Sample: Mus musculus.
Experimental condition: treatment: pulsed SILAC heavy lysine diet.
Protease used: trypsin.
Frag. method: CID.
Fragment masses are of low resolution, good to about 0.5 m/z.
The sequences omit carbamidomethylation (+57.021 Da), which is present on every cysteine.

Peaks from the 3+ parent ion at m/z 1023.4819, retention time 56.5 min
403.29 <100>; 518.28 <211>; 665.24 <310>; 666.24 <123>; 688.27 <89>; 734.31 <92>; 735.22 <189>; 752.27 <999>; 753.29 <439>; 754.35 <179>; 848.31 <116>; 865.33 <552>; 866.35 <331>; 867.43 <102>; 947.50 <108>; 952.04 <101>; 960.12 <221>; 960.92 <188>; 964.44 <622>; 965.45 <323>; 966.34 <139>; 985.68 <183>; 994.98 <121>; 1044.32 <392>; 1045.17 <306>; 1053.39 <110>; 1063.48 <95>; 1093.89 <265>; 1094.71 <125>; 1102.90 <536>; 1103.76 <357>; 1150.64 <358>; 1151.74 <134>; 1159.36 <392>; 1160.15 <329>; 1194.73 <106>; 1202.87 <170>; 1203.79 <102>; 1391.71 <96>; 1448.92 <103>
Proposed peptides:
1. ALYEAELSQMQTHISDTSVVLSM[Oxidation]DNNR	75%
2. VLYDAELSQMQTHVSDTSVVLSM[Oxidation]DNNR	15%
Different peptides fit this precursor.
Neutral mass: 3067.424 Da
Peak annotations for the leading candidate: [(403.29, "y(3)"), (518.28, "y(4)"), (665.24, "y(5)"), (752.27, "y(6)"), (865.33, "y(7)"), (964.44, "y(8)"), (1063.48, "y(9)"), (1150.64, "y(10)"), (960.12, "b(17)(2+)"), (1053.39, "b(19)(2+)"), (1102.90, "b(20)(2+)"), (1159.36, "b(21)(2+)"), (1202.87, "b(22)(2+)"), (734.31, "y(6)-H2O"), (735.22, "y(6)-NH3"), (848.31, "y(7)-NH3"), (947.50, "y(8)-NH3"), (666.24, "y(5) 13C"), (753.29, "y(6) 13C"), (866.35, "y(7) 13C"), (965.45, "y(8) 13C"), (1151.74, "y(10) 13C")]